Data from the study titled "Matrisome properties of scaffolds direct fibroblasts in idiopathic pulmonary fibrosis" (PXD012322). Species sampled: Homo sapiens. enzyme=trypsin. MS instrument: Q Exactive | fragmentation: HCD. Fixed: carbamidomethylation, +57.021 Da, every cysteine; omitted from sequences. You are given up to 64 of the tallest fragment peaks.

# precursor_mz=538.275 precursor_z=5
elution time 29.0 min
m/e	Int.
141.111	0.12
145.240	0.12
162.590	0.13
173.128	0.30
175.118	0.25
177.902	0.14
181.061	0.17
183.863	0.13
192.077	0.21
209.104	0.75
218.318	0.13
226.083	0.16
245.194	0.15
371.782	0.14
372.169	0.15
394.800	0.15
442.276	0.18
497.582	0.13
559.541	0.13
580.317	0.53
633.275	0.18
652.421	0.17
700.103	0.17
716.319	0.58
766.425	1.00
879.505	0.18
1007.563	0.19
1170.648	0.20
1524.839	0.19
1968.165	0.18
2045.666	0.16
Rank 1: AHYGGFTVQNEANKYQISVNKYR
Confidence in the match: 90%
Mods: none; Formula: C120H179N35O36; Calculated mass: 2686.3252 Da; Bond coverage: 9 of 22; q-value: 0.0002; Residues whose order the peaks leave open: A1-H2, G4-F6, T7-K14, S18-V19, N20-Y22
Peak identities: 175.118 -> y(1), 580.317 -> y(4), 766.425 -> y(6), 879.505 -> y(7), 1007.563 -> y(8), 1170.648 -> y(9), 209.104 -> b(2), 372.169 -> b(3), 633.275 -> b(6), 716.319 -> b(7)-H2O